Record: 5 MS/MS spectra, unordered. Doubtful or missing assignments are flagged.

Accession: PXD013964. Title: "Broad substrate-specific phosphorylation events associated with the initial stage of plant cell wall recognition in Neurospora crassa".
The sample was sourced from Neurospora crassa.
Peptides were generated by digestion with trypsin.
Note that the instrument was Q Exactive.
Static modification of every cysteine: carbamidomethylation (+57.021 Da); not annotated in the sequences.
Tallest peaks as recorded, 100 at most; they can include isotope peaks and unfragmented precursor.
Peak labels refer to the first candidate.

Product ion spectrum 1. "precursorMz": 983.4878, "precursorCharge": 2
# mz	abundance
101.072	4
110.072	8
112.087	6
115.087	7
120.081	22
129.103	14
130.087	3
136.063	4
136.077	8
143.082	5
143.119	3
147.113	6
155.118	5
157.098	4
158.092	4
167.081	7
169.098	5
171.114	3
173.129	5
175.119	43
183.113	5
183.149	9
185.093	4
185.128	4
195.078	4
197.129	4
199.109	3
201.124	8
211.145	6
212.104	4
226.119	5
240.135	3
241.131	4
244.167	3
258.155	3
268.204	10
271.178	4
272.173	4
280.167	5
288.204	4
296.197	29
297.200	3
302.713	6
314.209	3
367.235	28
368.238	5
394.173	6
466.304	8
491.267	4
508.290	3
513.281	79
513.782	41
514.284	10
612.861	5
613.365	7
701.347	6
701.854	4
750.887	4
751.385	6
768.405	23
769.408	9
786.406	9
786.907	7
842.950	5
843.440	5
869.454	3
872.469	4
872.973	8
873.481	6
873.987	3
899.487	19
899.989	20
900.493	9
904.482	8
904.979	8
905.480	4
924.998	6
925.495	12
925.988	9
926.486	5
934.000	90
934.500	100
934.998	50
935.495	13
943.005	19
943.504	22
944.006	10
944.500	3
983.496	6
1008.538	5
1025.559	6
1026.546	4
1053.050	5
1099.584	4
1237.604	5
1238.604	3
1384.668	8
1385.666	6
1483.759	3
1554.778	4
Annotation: 934.500 -> parent-98(2+)+i, 934.000 -> parent-98(2+), 513.281 -> y8(2+), 934.998 -> parent-98(2+)+2i, 175.119 -> y1, 513.782 -> y8(2+)+i, 296.197 -> b3-98, 367.235 -> b4-98, 768.405 -> y6, 120.081 -> imm F, 899.989 -> y15(2+)+i, 899.487 -> y15(2+), 935.495 -> parent-98(2+)+3i, 514.284 -> y8(2+)+2i, 786.406 -> y13(2+), 769.408 -> y6+i, 900.493 -> y15(2+)+2i, 1384.668 -> y11-17, 136.077 -> imm Y, 466.304 -> b5-98, 613.365 -> b6-98, 786.907 -> y13(2+)+i, 394.173 -> b3, 1025.559 -> y8, 1385.666 -> y11-17+i, 112.087 -> imm R-17, 701.347 -> y11(2+), 751.385 -> y6-17, 368.238 -> b4-98+i, 183.113 -> b2-98, 842.950 -> y14(2+), 1008.538 -> y8-17, 1237.604 -> y10-17, 185.128 -> internal IA, 1554.778 -> y13-17, 701.854 -> y11(2+)+i, 491.267 -> y4-17, 288.204 -> y2, 158.092 -> y1-17, 750.887 -> y12(2+), 271.178 -> y2-17, 1099.584 -> b10-98, 297.200 -> b3-98+i, 143.119 -> internal AV-28, 1238.604 -> y10-17+i, 508.290 -> y4, 171.114 -> internal AV, 258.155 -> internal TR
Potential peptides:
1. S[Phospho]LIAVFNDTRPYGYLR via the M+1 peak (confidence 99%)
Modified residues: phosphorylation on S1; Formula: C87H134N23O27P; Backbone bonds with an ion: 10 of 15; From protein: Phosphodiesterase (acon-2, U9W570)

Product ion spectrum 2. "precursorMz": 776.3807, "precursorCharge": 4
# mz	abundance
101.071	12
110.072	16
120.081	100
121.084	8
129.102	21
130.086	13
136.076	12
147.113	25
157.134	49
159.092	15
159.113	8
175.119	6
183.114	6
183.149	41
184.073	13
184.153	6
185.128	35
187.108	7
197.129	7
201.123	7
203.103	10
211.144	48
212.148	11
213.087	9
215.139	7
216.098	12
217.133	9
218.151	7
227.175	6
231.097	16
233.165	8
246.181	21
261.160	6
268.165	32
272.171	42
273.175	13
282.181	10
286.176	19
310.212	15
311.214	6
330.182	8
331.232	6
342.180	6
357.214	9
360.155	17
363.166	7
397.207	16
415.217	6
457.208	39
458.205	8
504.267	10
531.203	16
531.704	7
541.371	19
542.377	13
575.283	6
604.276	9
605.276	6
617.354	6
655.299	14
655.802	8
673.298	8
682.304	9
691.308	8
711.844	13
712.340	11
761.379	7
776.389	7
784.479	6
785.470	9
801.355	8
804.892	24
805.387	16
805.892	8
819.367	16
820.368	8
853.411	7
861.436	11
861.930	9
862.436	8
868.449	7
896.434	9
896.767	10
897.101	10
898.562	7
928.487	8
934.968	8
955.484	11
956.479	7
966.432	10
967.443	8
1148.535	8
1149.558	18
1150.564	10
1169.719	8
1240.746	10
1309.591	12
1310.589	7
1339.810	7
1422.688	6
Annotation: 120.081 -> imm F, 157.134 -> a2, 457.208 -> internal PPFD, 185.128 -> b2, 268.165 -> b3-18, 147.113 -> y1, 804.892 -> y14(2+), 129.102 -> y1-18, 246.181 -> y2, 286.176 -> b3, 1149.558 -> y10, 360.155 -> internal PFD, 397.207 -> b4-18, 110.072 -> imm H, 231.097 -> internal TE, 805.387 -> y14(2+)+i, 655.299 -> y11(2+), 130.086 -> y1-17, 711.844 -> y12(2+), 216.098 -> internal SQ, 101.071 -> imm Q, 1309.591 -> y11, 955.484 -> y8, 712.340 -> y12(2+)+i, 861.436 -> y15(2+), 897.101 -> y23(3+)+2i, 504.267 -> y4, 203.103 -> internal TE-28, 1150.564 -> y10+i, 896.767 -> y23(3+)+i, 213.087 -> internal TE-18, 604.276 -> internal PPFDF, 357.214 -> y3-18, 861.930 -> y15(2+)+i, 896.434 -> y23(3+), 159.113 -> internal SV-28, 691.308 -> internal PPFDFS, 862.436 -> y15(2+)+2i, 934.968 -> y16(2+), 121.084 -> imm F+i, 233.165 -> internal FL-28, 805.892 -> y14(2+)+2i, 655.802 -> y11(2+)+i, 187.108 -> internal SV, 215.139 -> internal LT, 363.166 -> internal FSQ, 853.411 -> b8-18, 761.379 -> y13(2+), 1310.589 -> y11+i, 868.449 -> y7, 197.129 -> internal LT-18, 201.123 -> internal LS, 956.479 -> y8+i, 617.354 -> y5, 1422.688 -> y12, 183.114 -> internal LS-18, 342.180 -> internal PPF, 575.283 -> y10(2+), 605.276 -> internal PPFDF+i, 415.217 -> b4, 261.160 -> internal FL
Potential peptides:
1. ALTEPPFDFSQFLSVICGHSNHLEEVK via the M+1 peak (confidence 95%)
Modified residues: only the fixed ones; Formula: C140H209N35O43S; Backbone bonds with an ion: 16 of 26; From protein: Pentafunctional AROM polypeptide (aro-1, Q8X071)

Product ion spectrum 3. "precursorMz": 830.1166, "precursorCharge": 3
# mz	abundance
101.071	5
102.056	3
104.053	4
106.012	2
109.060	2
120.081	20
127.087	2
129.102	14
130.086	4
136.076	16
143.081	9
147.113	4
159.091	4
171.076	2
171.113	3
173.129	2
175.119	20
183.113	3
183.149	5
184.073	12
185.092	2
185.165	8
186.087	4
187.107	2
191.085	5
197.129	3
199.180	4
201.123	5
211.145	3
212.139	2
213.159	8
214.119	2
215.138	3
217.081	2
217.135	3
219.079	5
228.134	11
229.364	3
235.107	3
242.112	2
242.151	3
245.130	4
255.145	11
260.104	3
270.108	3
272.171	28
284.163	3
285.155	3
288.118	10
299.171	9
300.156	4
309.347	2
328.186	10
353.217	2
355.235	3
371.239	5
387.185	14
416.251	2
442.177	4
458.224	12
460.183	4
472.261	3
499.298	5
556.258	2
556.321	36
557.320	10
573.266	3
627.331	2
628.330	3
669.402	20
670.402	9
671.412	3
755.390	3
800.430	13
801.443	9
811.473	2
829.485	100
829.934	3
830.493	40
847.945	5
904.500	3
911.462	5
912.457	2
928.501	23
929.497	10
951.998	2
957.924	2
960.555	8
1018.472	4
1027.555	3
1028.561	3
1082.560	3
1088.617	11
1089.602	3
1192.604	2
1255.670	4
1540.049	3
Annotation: 556.321 -> y5, 272.171 -> y2, 928.501 -> y8, 669.402 -> y6, 175.119 -> y1, 800.430 -> y7, 255.145 -> y2-17, 929.497 -> y8+i, 557.320 -> y5+i, 328.186 -> internal IVD, 670.402 -> y6+i, 299.171 -> internal LGQ, 101.071 -> imm Q, 191.085 -> a2, 499.298 -> y4, 219.079 -> b2, 911.462 -> y8-17, 371.239 -> y3, 104.053 -> imm M, 1255.670 -> y11, 300.156 -> internal EGL, 460.183 -> b5-18, 1018.472 -> b10, 1027.555 -> y9, 1028.561 -> y9+i, 102.056 -> imm E, 573.266 -> b6-18, 472.261 -> internal LVQM, 285.155 -> internal GQV
Potential peptides:
1. SMSTALQEGLIVDLVQMLGQVPR via the M+3 peak (confidence 99%)
Modified residues: none; Formula: C107H185N29O34S2; Backbone bonds with an ion: 12 of 22; From protein: Ubiquinone biosynthesis protein (stk-27, Q7RVU8)

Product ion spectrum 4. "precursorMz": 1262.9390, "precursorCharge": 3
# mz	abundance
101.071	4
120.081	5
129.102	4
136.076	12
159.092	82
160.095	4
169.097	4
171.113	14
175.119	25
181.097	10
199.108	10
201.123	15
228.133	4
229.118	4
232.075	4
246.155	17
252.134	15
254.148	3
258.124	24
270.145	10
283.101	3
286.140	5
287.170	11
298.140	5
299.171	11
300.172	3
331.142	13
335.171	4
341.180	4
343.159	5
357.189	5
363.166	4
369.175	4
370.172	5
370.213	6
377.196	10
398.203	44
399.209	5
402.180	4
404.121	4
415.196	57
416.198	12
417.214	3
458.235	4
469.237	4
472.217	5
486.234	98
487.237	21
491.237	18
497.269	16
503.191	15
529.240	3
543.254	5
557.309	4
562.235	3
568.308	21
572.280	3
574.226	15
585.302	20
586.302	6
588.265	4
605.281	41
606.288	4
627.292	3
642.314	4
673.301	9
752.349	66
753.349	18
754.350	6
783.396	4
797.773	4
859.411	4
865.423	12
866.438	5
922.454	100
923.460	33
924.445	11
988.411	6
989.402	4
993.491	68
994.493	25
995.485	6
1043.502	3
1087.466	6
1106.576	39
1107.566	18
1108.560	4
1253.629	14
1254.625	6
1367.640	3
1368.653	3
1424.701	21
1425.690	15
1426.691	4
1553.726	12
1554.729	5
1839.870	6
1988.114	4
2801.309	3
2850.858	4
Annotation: 922.454 -> y8, 486.234 -> b4, 159.092 -> imm W, 993.491 -> y9, 752.349 -> y6, 415.196 -> b3, 398.203 -> internal PTAQ, 605.281 -> y5, 1106.576 -> y10, 923.460 -> y8+i, 994.493 -> y9+i, 175.119 -> y1, 258.124 -> internal WA, 1424.701 -> y13, 568.308 -> internal PTAQVA, 487.237 -> b4+i, 585.302 -> b5, 491.237 -> y4, 753.349 -> y6+i, 246.155 -> y2, 497.269 -> internal PTAQV, 201.123 -> a2, 252.134 -> internal APT-18, 1253.629 -> y11, 171.113 -> internal AV, 331.142 -> internal CAV, 136.076 -> imm Y, 865.423 -> y7, 416.198 -> b3+i, 299.171 -> internal AQV, 181.097 -> internal PT-18, 270.145 -> internal APT, 199.108 -> internal PT, 377.196 -> y3, 1254.625 -> y11+i, 988.411 -> b9, 586.302 -> b5+i, 1839.870 -> y17, 754.350 -> y6+2i, 357.189 -> internal WAV, 120.081 -> imm F, 343.159 -> internal AVGD, 399.209 -> internal PTAQ+i, 402.180 -> internal CAVA, 363.166 -> internal AGYA, 229.118 -> b2, 642.314 -> b6, 101.071 -> imm Q, 228.133 -> internal QV, 160.095 -> imm W+i, 404.121 -> internal GDCA, 557.309 -> a5, 341.180 -> internal APTA, 169.097 -> internal AP, 458.235 -> a4, 606.288 -> y5+i, 232.075 -> internal CA, 300.172 -> internal IW
Potential peptides:
1. DIWAVGDCAVAGYAPTAQVASQEGNFLAGLFNNMAR via the M+2 peak (confidence 95%)
Modified residues: only the fixed ones; Formula: C166H250N46O52S2; Backbone bonds with an ion: 19 of 35; From protein: NADH:ubiquinone reductase (non-electrogenic) (nde-2, Q7S2Y9)

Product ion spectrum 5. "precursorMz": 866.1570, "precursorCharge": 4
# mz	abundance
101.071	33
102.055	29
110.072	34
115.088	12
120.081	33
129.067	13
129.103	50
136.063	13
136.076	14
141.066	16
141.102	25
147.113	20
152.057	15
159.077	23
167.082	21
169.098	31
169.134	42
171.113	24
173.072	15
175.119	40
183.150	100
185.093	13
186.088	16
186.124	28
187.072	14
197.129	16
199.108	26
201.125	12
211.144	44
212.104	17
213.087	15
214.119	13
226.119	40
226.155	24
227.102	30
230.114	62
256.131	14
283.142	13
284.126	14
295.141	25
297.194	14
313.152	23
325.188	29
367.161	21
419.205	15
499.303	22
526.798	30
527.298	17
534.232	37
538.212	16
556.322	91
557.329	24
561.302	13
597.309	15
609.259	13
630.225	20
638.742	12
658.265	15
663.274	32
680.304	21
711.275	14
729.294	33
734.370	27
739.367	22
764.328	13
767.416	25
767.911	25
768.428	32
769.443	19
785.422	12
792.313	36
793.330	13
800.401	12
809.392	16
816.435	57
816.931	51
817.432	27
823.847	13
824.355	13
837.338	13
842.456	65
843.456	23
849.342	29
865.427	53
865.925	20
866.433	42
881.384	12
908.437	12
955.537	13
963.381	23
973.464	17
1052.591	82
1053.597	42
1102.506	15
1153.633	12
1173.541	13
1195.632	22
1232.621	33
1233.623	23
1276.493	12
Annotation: 556.322 -> y5, 1052.591 -> y10, 842.456 -> y8, 1053.597 -> y10+i, 175.119 -> y1, 110.072 -> imm H, 101.071 -> imm Q, 1232.621 -> y26-98(2+), 729.294 -> b7, 526.798 -> y10(2+), 102.055 -> imm E, 767.416 -> y7-18, 557.329 -> y5+i, 843.456 -> y8+i, 527.298 -> y10(2+)+i, 658.265 -> b6, 256.131 -> internal ASP, 283.142 -> internal PAN, 955.537 -> y9, 785.422 -> y7, 881.384 -> b9-18, 1153.633 -> y11
Potential peptides:
1. SQHSMSAIGS[Phospho]GQASGTGSVASPELTPIGTQPANVR via the M+1 peak (confidence 25%)
2. S[Phospho]QHSMSAIGSGQASGTGSVASPELTPIGTQPANVR via the M+1 peak (confidence 10%)
3. SQHSMSAIGSGQASGTGSVAS[Phospho]PELTPIGTQPANVR via the M+1 peak (confidence 10%)
4. SQHSMSAIGSGQAS[Phospho]GTGSVASPELTPIGTQPANVR via the M+1 peak (confidence 10%)
These differ only in where the modification sits.